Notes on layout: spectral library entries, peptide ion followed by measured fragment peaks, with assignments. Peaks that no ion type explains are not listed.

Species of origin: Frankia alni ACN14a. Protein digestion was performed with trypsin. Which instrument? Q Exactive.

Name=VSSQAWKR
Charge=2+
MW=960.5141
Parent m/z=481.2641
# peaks
72.082;100% "Imm-V"
84.045;5% "Imm-Q-NH3"
84.081;6% "Imm-K-NH3"
101.071;11% "Imm-Q"
112.087;7% "Imm-R-NH3"
159.113;50% "a2"
169.097;10% "b2-H2O"
175.071;6% "internal SS"
175.119;46% "y1"
187.108;37% "b2"
200.103;15% "internal QA"
216.098;13% "internal SQ"
256.129;8% "b3-H2O"
303.214;21% "y2"
336.184;13% "y5-NH3++"
344.698;9% "y5++"
379.209;10% "y6-H2O++"
388.215;43% "y6++"
422.724;9% "y7-H2O++"
431.730;79% "y7++"
472.270;16% "y3-NH3"
489.292;25% "y3"
560.331;51% "y4"
688.395;22% "y5"
758.394;6% "y6-NH3"
775.422;49% "y6"
862.453;35% "y7"
How sure: near certain, 99%